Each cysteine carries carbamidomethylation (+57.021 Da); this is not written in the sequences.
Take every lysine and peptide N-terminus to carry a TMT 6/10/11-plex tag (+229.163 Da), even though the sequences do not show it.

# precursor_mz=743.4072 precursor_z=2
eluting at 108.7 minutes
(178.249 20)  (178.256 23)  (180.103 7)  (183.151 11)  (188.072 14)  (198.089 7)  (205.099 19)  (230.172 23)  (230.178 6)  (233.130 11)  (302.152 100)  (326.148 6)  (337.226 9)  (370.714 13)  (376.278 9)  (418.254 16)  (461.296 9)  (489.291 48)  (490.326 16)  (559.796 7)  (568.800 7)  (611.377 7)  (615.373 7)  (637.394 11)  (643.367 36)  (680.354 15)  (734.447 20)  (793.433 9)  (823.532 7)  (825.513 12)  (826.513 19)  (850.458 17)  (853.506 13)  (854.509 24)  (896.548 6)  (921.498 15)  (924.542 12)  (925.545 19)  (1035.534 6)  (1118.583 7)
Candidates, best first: {"TSAPGPIAPYPW": "99%"}
Mass error: +8.9 ppm; Cleavages seen: 7 of 11; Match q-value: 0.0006; Source protein: Glycoside hydrolase family 18 (Dhaf_4489, B8FWJ2); Residues: 538-549; Protein's organism: Desulfitobacterium hafniense; Termini: one end was not made by the enzyme
Peaks accounted for:
y2+ 302.15
b3+ 489.29
b5+ 643.37
cleaved tag 230.17
y1+ 205.10
b2+ 418.25
b7+ 853.51
b8+ 924.54
a7+ 825.51
a3+ 461.30
a5+ 615.37
a8+ 896.55

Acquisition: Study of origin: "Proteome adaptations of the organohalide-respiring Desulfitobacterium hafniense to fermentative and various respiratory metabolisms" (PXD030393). Origin (species): Desulfitobacterium hafniense DCB-2. Conditions of this sample: strain: DCB-2; material: cells; extract: OFF-Gel peptide fraction; fraction: 04. Proteolysis: trypsin. Instrument = Orbitrap Fusion Lumos; fragmentation = HCD.